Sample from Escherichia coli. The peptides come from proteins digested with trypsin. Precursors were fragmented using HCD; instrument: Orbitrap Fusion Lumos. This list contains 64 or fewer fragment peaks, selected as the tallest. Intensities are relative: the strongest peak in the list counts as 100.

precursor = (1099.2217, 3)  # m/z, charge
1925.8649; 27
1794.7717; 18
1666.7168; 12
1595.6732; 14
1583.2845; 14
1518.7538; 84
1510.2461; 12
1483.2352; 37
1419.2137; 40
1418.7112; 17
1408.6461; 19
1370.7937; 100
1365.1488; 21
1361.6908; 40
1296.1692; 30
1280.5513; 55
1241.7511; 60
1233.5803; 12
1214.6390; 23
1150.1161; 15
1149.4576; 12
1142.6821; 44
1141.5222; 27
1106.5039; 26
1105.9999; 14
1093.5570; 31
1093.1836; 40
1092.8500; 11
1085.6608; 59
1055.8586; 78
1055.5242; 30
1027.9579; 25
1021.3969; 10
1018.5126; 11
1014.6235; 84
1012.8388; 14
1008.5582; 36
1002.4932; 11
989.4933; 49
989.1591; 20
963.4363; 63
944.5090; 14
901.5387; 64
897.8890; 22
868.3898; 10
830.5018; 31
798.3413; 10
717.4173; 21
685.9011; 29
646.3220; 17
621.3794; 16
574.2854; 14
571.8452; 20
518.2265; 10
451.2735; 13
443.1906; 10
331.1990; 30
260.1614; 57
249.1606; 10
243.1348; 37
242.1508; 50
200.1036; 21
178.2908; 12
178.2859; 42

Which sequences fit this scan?
1. KTSSLSILAIAGVEPYQEKPGEEYMNEAQL	0.99

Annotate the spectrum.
{"200.1036": "AQ internal", "242.1508": "y2-H2O+", "243.1348": "y2-NH3+", "260.1614": "y2+", "331.1990": "y3+", "443.1906": "NEAQ internal", "451.2735": "b9++", "518.2265": "EPYQ internal", "571.8452": "b12++", "574.2854": "y5+", "621.3794": "b13++", "646.3220": "PYQEK internal", "685.9011": "b14++", "717.4173": "b7+", "830.5018": "b8+", "868.3898": "y7+", "901.5387": "b9+", "944.5090": "b18++", "963.4363": "y16++", "1008.5582": "b19++", "1014.6235": "b10+", "1027.9579": "y17++", "1085.6608": "b11+", "1093.5570": "parent-NH3+++", "1105.9999": "y19++", "1106.5039": "y19++ 13C", "1141.5222": "y20++", "1142.6821": "b12+", "1150.1161": "b22++", "1214.6390": "b23++", "1233.5803": "y22++", "1241.7511": "b13+", "1280.5513": "y11+", "1296.1692": "b24++", "1361.6908": "b25++", "1370.7937": "b14+", "1408.6461": "y12+", "1418.7112": "b26++", "1419.2137": "b26++ 13C", "1483.2352": "b27++", "1510.2461": "b28-NH3++", "1518.7538": "b28++", "1925.8649": "y16+"}

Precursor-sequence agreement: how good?
The computed m/z is 1099.2183; the error is therefore +3.1 ppm.

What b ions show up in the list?
b7, b8, b9, b10, b11, b12, b13, b14, b18, b19, b22, b23, b24, b25, b26, b27 and b28.

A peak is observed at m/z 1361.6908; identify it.
m/z 1361.6908 represents b25++, namely the first 25 residues (KTSSLSILAIAGVEPYQEKPGEEYM), charge 2+.